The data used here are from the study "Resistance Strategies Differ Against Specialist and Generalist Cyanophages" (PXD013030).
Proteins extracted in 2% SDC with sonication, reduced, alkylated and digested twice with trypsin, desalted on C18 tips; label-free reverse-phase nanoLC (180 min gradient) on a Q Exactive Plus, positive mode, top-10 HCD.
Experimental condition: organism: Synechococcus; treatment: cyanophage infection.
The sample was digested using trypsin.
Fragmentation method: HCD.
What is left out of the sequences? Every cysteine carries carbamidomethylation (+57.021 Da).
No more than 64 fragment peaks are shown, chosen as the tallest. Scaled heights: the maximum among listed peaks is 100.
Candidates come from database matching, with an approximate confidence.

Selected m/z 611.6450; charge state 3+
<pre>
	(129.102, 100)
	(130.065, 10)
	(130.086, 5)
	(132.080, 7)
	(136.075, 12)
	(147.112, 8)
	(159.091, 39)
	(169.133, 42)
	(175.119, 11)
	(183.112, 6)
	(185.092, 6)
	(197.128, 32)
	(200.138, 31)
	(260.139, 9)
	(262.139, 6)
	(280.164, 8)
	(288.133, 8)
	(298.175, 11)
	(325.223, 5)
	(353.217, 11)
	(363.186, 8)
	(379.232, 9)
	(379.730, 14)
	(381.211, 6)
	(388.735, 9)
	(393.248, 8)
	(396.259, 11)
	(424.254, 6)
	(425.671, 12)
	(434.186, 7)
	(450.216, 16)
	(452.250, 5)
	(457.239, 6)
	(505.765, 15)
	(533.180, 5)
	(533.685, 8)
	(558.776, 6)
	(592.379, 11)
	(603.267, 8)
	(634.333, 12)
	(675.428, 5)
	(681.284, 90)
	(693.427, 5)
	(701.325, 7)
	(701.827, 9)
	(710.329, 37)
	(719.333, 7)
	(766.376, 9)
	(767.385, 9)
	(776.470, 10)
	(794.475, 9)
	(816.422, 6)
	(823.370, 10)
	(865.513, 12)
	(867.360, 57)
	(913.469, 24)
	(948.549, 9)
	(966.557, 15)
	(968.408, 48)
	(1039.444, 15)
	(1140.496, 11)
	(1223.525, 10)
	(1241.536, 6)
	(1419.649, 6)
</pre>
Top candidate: AKPVPVTTATWACSTDK
Est. probability: 99%
Other contenders: none in contention
Mods: only the fixed ones
Formula: C80H129N21O26S
Calculated monoisotopic mass: 1831.9138 Da
Mass error: -0.4 ppm
Share of listed intensity explained: 77%
Backbone bonds with an ion: 12 of 16
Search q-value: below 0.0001
Measured neutral mass: 1831.913 Da
Peak identities:
y1	147.112
y2	262.139
y3	363.186
y4	450.216
y6	681.284
y7	867.360
y7++	434.186
y8	968.408
y9	1039.444
y10	1140.496
y11	1241.536
y13++	719.333
b2	200.138
b4	396.259
b6	592.379
b7	693.427
b8	794.475
b9	865.513
b10	966.557
y1-H2O	129.102
y1-NH3	130.086
y7-NH3++	425.671
y11-H2O	1223.525
y13-H2O	1419.649
y13-H2O++	710.329
b2-NH3	183.112
b3-NH3	280.164
b4-NH3	379.232
b8-H2O	776.470
b8-H2O++	388.735
b9-H2O++	424.254
b10-H2O	948.549
int. PV-CO	169.133
int. PV	197.128
int. TW-CO	260.139
int. TW	288.133
int. PVT	298.175
int. KPV	325.223
int. PVPV	393.248
imm W	159.091